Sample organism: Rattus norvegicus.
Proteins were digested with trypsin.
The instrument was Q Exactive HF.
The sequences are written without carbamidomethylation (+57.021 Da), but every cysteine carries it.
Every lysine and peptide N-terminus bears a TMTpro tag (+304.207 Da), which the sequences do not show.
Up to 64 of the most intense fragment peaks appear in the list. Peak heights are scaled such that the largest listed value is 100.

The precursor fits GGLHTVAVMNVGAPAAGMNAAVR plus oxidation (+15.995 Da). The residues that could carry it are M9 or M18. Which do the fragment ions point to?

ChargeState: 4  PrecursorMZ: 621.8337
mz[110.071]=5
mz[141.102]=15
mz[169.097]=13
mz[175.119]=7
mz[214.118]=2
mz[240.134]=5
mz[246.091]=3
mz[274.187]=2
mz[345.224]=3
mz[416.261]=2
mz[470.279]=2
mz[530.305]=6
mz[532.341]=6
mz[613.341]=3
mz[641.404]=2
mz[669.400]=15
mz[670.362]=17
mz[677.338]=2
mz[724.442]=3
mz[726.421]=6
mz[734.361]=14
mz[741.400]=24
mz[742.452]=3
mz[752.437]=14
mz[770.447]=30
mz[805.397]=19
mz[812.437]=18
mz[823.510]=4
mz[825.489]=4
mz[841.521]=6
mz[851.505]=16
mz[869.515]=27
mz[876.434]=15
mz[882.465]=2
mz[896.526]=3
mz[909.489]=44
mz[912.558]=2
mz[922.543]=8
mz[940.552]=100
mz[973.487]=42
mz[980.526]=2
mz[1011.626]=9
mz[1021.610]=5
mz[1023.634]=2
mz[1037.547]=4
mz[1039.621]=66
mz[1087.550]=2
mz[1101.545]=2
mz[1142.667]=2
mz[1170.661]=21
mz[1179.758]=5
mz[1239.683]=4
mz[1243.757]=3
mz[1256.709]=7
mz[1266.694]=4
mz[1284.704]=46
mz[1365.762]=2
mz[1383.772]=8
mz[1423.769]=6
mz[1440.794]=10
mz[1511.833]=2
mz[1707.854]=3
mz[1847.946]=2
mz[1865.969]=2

The modification is located at M18, i.e. GGLHTVAVMNVGAPAAGM(+15.99)NAAVR. The site that agrees with y10 at 973.487, b9 at 1170.661 and b10 at 1284.704 is M18 and not M9.

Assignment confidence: very high
Marked peaks: 940.552 [b7]; 1039.621 [b8]; 1284.704 [b10]; 909.489 [y10-CH4SO]; 973.487 [y10]; 770.447 [b5]; 869.515 [b6]; 741.400 [y8-CH4SO]; 1170.661 [b9]; 805.397 [y8]; 812.437 [y9-CH4SO]; 670.362 [y7-CH4SO]; 851.505 [b6-H2O]; 876.434 [y9]; 669.400 [b4]; 141.102 [int(AP-CO)]; 752.437 [b5-H2O]; 734.361 [y7]; 169.097 [int(AP)]; 1440.794 [b12]; 1011.626 [a8]; 1383.772 [b11]; 922.543 [b7-H2O]; 1256.709 [a10]; 175.119 [y1]; 841.521 [a6]; 532.341 [b3]; 530.305 [y5]; 1423.769 [b12-NH3]; 110.071 [imm. H]; 1021.610 [b8-H2O]; 240.134 [int(APA)]; 1037.547 [y12-CH4SO]; 1266.694 [b10-H2O]; 742.452 [a5]; 246.091 [int(MN)]; 613.341 [y6-CH4SO]; 345.224 [y3]; 912.558 [a7]; 416.261 [y4]; 1101.545 [y12]; 677.338 [y6]; 641.404 [a4]; 1142.667 [a9]; 1511.833 [b13]; 214.118 [int(NV)]; 980.526 [y11-CH4SO]; 1365.762 [b11-H2O]; 274.187 [y2]